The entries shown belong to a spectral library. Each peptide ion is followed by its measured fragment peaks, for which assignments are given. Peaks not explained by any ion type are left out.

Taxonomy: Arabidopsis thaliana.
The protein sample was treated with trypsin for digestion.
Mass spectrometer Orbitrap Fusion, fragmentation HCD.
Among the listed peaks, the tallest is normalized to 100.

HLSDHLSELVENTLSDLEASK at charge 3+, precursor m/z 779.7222
110.071 : 16 imm H
223.155 : 10 a2
234.144 : 7 y2
251.149 : 15 b2
295.637 : 14 b5 2+
305.181 : 13 y3
352.179 : 13 b6 2+
386.690 : 14 b7-H2O 2+
395.695 : 20 b7 2+
434.224 : 10 y4
451.211 : 47 b8-H2O 2+
453.209 : 9 b4
460.216 : 100 b8 2+
507.753 : 8 b9-H2O 2+
516.758 : 67 b9 2+
547.307 : 13 y5
566.292 : 16 b10 2+
590.267 : 20 b5
630.813 : 15 b11 2+
662.334 : 9 y6
703.350 : 14 b6
729.352 : 8 b13-H2O 2+
738.354 : 7 b13 2+
749.366 : 38 y7
862.450 : 26 y8
919.425 : 23 b8
963.497 : 15 y9
1032.509 : 24 b9
1060.514 : 7 y10-NH3
1077.540 : 21 y10
1131.576 : 16 b10
1188.570 : 9 y11-H2O
1189.560 : 11 y11-NH3
1206.581 : 29 y11
1260.620 : 8 b11
1305.649 : 10 y12
Assignment confidence: 0.99

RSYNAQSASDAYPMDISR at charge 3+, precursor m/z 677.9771
136.075 : 29 imm Y
159.076 : 4 internal SA
296.644 : 6 b5 2+
344.126 : 9 internal PMD
359.680 : 20 y6 2+
360.677 : 6 b6 2+
375.236 : 13 y3
395.186 : 13 b7-H2O 2+
430.703 : 10 b8-H2O 2+
490.262 : 10 y4
521.245 : 15 b4
532.227 : 6 b10-NH3 2+
564.289 : 5 a5
592.281 : 10 b5
621.301 : 13 y5
692.343 : 5 a6
718.353 : 100 y6
720.346 : 26 b6
789.364 : 12 b7-H2O
807.374 : 7 b7
850.414 : 4 a8
878.411 : 8 b8
881.417 : 21 y7
952.453 : 11 y8
1067.486 : 6 y9
1080.468 : 26 b10
1134.483 : 5 b11-NH3
1151.504 : 26 b11
1154.515 : 14 y10
1295.552 : 4 y12-NH3
1314.562 : 11 b12
Assignment confidence: 0.99

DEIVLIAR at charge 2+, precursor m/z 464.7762
86.096 : 58 imm L/I
175.119 : 21 y1
213.161 : 16 internal IV
217.082 : 57 a2
245.077 : 83 b2
358.163 : 23 b3
359.240 : 18 y3
472.326 : 57 y4
571.393 : 100 y5
684.477 : 49 y6
Assignment confidence: 0.99